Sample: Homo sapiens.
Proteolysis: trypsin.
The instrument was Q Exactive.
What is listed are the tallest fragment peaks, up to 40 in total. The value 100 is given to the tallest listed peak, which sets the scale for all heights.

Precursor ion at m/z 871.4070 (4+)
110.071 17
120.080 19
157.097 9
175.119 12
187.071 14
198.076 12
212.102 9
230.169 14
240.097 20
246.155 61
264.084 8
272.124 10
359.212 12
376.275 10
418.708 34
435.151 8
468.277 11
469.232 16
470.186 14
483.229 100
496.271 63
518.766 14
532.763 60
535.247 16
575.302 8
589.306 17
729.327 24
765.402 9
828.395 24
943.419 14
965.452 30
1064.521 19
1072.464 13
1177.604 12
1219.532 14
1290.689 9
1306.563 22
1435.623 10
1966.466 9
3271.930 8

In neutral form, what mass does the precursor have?
The neutral mass is 3481.599 Da, from (m/z − 1.00728) × 4.

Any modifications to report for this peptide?
Yes. What should be reported: a TMT 6/10/11-plex tag on the N-terminus.

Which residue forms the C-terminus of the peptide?
R, arginine.

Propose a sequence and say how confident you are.
[+229.1629]-EHPGGEEVLLEQAGVDASESFEDVGHSSDAR
ID confidence: confident

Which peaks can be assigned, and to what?
y1 at 175.119; y2 at 246.155; y5 at 535.247; y7 at 729.327; y8 at 828.395; y9 at 943.419; y10 at 1072.464; y11 at 1219.532; y12 at 1306.563; b1 at 359.212; b2 at 496.271; b6++ at 418.708; b7 at 965.452; b7++ at 483.229; b8 at 1064.521; b8++ at 532.763; b9 at 1177.604; b9++ at 589.306; b10 at 1290.689; a2 at 468.277; int(GV) at 157.097; int(GE) at 187.071; int(PGG) at 212.102; int(GVD) at 272.124; int(PGGEE) at 470.186; imm. H at 110.071; imm. F at 120.080; tag ion at 230.169

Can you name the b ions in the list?
b1, b2, b6, b7, b8, b9 and b10.